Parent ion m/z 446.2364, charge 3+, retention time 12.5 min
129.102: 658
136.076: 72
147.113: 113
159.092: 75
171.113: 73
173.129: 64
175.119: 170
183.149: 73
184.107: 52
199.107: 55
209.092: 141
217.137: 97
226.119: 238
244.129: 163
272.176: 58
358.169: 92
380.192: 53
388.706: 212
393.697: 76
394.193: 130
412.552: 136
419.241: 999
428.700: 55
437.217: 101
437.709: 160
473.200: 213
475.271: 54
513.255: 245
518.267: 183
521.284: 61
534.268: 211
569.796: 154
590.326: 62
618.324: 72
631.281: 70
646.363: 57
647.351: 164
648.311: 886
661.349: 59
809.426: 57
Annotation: 513.255 (y8++); 518.267 (y4); 175.119 (y1); 569.796 (y9++); 412.552 (y10+++); 171.113 (a2); 136.076 (Imm-Y); 618.324 (y10++); 646.363 (y5); 809.426 (y6); 199.107 (b2)
Ranking:
* TPLSEYKTQNR | 99%
PTMs: none; Elemental formula: C57H93N17O20; Mass error: +6.8 ppm; Matched intensity: 19%; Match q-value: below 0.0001; Source protein: DNA gyrase subunit A (gyrA, F0RHG5); Protein positions: 515-525; Measured neutral mass: 1335.687 Da
Another precursor seems to contribute: DKNDPFR/2 at m/z 446.22, with 244.129 (b2); 419.241 (y3); 473.200 (b4); 534.268 (y4); 648.311 (y5)

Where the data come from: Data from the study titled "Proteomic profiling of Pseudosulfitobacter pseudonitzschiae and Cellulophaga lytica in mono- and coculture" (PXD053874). Species listed for the study: Cellulophaga lytica and Pseudosulfitobacter pseudonitzschiae. Sample conditions: material: cells from agar colonies; medium: RMAR agar (1.2% agar). Digestion protease: trypsin. MS instrument: Orbitrap Exploris 480 | fragmentation: HCD.